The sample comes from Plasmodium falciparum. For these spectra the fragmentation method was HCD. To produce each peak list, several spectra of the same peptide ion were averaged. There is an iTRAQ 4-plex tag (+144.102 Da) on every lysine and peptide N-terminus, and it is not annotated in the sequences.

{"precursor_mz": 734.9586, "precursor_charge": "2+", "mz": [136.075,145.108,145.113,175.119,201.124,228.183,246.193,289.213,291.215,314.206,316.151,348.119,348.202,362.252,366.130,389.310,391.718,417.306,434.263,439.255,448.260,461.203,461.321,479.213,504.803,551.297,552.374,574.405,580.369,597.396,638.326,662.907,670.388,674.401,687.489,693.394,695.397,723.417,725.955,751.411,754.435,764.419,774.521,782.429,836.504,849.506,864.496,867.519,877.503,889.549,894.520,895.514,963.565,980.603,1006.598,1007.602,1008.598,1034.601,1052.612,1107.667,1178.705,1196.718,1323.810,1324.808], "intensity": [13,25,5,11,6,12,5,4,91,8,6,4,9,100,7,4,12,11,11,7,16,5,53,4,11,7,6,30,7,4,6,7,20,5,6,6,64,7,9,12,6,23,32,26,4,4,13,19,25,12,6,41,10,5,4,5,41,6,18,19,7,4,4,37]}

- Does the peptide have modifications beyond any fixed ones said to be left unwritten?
  Nope.

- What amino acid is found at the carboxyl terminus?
  Lysine (K)

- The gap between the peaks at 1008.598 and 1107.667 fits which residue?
  It works out to 99.069, which fits valine (V) (residue mass 99.068).

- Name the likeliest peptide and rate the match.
  KYDSIIVAK
Chance of being right: 0.99
Alternative assignments: -

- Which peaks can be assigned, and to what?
  immonium Y	136.075
tag ion	145.108
internal SI	201.124
y1	291.215
internal SII	314.206
internal DSI	316.151
internal YDS-H2O	348.119
y2	362.252
internal YDS	366.130
a1	389.310
b4++	391.718
b1	417.306
b5-H2O++	439.255
b5++	448.260
y3	461.321
internal YDSI	479.213
b6++	504.803
a2	552.374
y4	574.405
b2	580.369
y5	687.489
b3	695.397
precursor-H2O++	725.955
a4	754.435
b4-H2O	764.419
y6	774.521
b4	782.429
a5	867.519
b5-H2O	877.503
y7	889.549
b5	895.514
a6	980.603
b6	1008.598
y8-H2O	1034.601
y8	1052.612
b7	1107.667
b8	1178.705

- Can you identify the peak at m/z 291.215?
  The peak at m/z 291.215 belongs to y1, i.e. the last residue (K), charge 1+.

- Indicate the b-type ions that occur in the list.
  b1, b2, b3, b4, b5, b6, b7 and b8.